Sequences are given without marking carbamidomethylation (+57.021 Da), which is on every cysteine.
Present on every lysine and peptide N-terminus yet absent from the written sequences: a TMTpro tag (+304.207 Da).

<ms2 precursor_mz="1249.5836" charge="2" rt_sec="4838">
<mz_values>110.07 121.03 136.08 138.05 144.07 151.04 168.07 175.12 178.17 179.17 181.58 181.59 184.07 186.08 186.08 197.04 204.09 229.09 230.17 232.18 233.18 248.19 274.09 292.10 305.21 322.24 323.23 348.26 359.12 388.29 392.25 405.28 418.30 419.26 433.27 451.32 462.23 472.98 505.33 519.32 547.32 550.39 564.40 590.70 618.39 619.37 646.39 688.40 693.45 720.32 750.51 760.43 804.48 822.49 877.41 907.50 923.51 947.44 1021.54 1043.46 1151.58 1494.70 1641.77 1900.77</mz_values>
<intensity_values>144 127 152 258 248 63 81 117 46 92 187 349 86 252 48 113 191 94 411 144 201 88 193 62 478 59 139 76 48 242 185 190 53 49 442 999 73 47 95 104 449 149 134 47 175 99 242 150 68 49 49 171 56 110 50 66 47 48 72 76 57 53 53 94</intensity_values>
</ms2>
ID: QNVNFNEES(ph)DDEELK (confidence 0.99)
Elemental formula: C90[13C]14H163N22[15N]4O42P; Theoretical neutral mass: 2497.1507 Da; Explained intensity: 39%; Cleavages seen: 10 of 14; Protein match: Vacuolar-sorting protein SNF7, putative (PF3D7_1243500, A0A144A0N0); Species: Plasmodium falciparum; Precursor neutral mass: 2497.153 Da; Order not fixed by the main ion series: E7-D11
Matched peaks: y1 at 451.32; cleaved tag at 305.21; b2 at 547.32; b1 at 433.27; b3 at 646.39; a1 at 405.28; a3 at 618.39; b4 at 760.43; y2 at 564.40; y4 at 822.49; a2 at 519.32; b6 at 1021.54; y3 at 693.45; b5 at 907.50; y4-H2O at 804.48

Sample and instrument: The sample originates from Plasmodium falciparum 3D7. Protein digestion was performed with trypsin. These are HCD spectra acquired on Orbitrap Eclipse.